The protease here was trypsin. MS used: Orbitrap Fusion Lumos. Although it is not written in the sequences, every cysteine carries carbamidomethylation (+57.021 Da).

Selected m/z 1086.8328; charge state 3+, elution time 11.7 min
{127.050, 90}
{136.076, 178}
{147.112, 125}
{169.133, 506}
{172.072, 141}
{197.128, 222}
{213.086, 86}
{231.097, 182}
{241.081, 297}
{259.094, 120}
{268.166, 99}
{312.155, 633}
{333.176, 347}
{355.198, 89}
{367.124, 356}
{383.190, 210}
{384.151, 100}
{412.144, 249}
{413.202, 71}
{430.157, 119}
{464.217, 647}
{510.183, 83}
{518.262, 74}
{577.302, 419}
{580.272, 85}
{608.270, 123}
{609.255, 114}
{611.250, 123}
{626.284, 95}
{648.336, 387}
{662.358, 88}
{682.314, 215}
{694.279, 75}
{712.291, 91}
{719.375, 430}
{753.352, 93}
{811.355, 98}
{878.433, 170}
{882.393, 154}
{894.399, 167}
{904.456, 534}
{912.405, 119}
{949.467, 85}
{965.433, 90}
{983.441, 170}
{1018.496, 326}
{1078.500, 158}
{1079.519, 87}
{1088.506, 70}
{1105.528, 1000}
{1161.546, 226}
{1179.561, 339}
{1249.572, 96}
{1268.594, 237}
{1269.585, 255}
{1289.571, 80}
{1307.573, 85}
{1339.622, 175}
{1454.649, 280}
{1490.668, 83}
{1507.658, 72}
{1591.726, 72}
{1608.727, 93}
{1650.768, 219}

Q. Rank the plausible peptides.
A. EEGNPVASLGHSEAETPVDAYSNGQAALMGEK
Confidence: confident

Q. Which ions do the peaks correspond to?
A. 136.076 (Imm-Y) | 147.112 (y1+) | 169.133 (internal PV-CO) | 172.072 (internal GN) | 197.128 (internal PV) | 231.097 (a2+) | 241.081 (b2-H2O+) | 259.094 (b2+) | 268.166 (internal PVA) | 312.155 (internal PVD) | 333.176 (y3+) | 355.198 (internal PVAS) | 383.190 (internal PVDA) | 412.144 (b4-H2O+) | 413.202 (internal TPVD) | 430.157 (b4+) | 464.217 (y4+) | 510.183 (b5-NH3+) | 577.302 (y5+) | 608.270 (b6-H2O+) | 609.255 (b6-NH3+) | 626.284 (b6+) | 648.336 (y6+) | 719.375 (y7+) | 894.399 (b18-NH3++) | 904.456 (y9+) | 1018.496 (y10+) | 1088.506 (y11-NH3+) | 1105.528 (y11+) | 1268.594 (y12+) | 1289.571 (b13-H2O+) | 1307.573 (b13+) | 1339.622 (y13+) | 1454.649 (y14+) | 1507.658 (b15+) | 1608.727 (b16+) | 1650.768 (y16+)

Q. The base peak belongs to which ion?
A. The annotation at m/z 1105.528 is y11+, which stands for the last 11 residues (SNGQAALMGEK), charge 1+.

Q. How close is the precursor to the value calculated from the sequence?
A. Theoretical m/z = 1086.8334, thus error = -0.5 ppm.

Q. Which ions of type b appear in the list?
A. b2, b4, b6, b13, b15 and b16.